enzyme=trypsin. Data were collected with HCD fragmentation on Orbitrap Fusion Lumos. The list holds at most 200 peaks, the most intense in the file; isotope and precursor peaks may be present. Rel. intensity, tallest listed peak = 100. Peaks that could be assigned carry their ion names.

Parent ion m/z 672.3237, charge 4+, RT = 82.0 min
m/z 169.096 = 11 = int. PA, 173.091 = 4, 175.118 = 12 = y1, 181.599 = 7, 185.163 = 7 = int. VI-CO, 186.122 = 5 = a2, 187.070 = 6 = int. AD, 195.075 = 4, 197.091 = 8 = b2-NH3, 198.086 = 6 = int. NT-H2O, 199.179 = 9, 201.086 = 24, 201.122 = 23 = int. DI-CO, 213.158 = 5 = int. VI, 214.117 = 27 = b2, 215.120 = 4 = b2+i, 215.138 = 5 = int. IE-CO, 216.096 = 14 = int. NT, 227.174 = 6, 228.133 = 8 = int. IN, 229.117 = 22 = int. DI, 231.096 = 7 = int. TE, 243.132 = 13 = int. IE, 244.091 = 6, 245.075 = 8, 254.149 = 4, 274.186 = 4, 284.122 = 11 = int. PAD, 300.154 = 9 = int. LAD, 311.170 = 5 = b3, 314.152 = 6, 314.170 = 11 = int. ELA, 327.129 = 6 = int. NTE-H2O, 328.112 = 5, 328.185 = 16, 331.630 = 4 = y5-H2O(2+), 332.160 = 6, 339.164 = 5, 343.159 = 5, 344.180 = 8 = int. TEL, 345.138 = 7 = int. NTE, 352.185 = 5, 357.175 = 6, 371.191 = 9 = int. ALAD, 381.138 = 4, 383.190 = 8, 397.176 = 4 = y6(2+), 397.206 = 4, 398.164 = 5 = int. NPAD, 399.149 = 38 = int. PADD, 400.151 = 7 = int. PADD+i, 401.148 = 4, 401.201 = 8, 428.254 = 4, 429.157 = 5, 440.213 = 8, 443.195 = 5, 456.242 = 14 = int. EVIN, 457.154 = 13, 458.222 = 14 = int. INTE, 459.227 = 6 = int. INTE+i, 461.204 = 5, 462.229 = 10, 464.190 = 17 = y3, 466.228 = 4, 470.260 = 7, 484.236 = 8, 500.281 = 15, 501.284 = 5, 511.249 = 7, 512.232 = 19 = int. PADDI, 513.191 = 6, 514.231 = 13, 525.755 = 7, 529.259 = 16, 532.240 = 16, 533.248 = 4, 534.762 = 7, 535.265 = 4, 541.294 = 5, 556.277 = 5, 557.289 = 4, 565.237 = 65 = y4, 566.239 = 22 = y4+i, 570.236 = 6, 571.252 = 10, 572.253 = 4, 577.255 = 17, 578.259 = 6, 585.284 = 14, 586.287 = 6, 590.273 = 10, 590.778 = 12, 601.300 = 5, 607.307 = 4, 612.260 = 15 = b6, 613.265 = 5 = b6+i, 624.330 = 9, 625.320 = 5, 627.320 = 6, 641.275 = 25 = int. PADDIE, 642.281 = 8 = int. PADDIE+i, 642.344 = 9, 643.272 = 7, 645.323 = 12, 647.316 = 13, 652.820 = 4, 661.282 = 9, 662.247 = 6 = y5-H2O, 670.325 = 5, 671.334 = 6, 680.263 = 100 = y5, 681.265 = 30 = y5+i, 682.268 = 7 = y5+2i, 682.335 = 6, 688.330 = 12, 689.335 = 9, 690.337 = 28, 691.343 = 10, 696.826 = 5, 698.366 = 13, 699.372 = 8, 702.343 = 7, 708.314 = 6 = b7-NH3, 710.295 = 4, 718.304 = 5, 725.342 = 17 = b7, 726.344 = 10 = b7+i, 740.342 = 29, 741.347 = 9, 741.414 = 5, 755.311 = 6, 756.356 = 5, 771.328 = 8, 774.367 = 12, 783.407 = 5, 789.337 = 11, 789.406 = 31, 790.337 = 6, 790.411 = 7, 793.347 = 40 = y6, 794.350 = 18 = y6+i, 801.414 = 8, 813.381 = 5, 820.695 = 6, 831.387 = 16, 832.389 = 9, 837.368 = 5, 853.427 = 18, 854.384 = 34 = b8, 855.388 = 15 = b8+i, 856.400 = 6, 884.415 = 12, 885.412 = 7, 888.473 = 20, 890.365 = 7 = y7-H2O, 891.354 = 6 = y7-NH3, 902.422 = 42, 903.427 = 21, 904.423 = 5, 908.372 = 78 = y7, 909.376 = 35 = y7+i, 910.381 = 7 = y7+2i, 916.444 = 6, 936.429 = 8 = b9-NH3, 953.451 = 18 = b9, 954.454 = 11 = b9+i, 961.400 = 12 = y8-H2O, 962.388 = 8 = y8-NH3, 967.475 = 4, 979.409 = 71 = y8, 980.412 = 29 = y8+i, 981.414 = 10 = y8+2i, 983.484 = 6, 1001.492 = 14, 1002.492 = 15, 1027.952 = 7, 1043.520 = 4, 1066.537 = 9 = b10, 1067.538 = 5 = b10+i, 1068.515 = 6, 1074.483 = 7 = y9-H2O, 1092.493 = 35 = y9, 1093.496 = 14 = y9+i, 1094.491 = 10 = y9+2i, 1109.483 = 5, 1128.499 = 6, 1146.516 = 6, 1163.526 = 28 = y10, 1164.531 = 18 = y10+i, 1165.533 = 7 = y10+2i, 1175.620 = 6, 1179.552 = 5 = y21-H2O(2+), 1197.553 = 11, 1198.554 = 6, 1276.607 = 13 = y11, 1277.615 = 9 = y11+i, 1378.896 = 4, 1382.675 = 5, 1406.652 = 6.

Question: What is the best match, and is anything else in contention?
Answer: VNPADDIEVINTELALADLDTC[Carbamidomethyl]ER [99%]

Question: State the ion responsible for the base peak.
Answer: It is y5 at m/z 680.263: the last 5 residues (DTCER), charge 1+.

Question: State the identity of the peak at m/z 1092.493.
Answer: m/z 1092.493 is assigned as y9, that is, the last 9 residues (LADLDTCER), charge 1+.

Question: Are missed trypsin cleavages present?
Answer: Zero.

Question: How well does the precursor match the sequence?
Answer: Calculated m/z 672.3274 implies an error of -5.4 ppm.